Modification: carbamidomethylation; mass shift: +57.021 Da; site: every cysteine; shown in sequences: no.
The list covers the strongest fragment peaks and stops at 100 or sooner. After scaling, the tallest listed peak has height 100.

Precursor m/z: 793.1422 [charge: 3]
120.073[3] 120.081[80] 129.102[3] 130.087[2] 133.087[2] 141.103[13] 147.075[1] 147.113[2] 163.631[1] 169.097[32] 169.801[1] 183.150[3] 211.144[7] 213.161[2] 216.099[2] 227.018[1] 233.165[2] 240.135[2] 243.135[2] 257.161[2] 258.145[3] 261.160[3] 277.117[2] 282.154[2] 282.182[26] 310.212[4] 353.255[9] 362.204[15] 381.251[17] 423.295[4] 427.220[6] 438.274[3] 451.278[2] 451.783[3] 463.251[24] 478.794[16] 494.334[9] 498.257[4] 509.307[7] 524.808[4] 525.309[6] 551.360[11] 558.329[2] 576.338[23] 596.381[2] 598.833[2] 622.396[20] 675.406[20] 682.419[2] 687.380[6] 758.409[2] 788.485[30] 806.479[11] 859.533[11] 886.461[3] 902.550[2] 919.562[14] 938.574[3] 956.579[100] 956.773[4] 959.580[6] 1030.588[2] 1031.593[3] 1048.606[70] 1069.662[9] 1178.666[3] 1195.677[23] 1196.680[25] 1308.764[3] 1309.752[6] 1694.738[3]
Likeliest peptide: LPLVQAPSLEFLIPALVLTSQK (near certain)
Chemical formula: C113H189N25O30
Mass error: +0.7 ppm
Source protein: Solute carrier family 23 member 3 (SLC23A3, Q6PIS1)
Position in protein: 108-129
Protein's organism: Homo sapiens
Precursor neutral mass: 2376.405 Da
Peak labels: 120.081 = imm(F), 129.102 = y1-H2O, 130.087 = y1-NH3, 141.103 = int AP-CO, 147.113 = y1, 169.097 = int AP, 183.150 = a2, 211.144 = b2, 213.161 = int LV, 216.099 = int SQ, 233.165 = int FL-CO, 243.135 = int LE, 257.161 = y2-H2O, 258.145 = y2-NH3, 261.160 = int FL, 277.117 = int EF, 282.182 = int IPA, 310.212 = int PLV, 362.204 = y3, 381.251 = int PALV, 423.295 = b4, 427.220 = int PSLE, 438.274 = int PLVQ, 463.251 = y4, 478.794 = y9++, 494.334 = int PALVL, 509.307 = int PLVQA, 551.360 = b5, 558.329 = y5-H2O, 576.338 = y5, 622.396 = b6, 675.406 = y6, 788.485 = y7, 806.479 = b8, 859.533 = y8, 919.562 = b9, 938.574 = y9-H2O, 956.579 = y9, 1030.588 = b10-H2O, 1031.593 = b10-H2O M+1, 1048.606 = b10, 1069.662 = y10, 1195.677 = b11, 1196.680 = b11 M+1, 1308.764 = b12

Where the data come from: The biological source of the sample is Homo sapiens. Proteins were subjected to digestion with trypsin. The fragments were produced by HCD.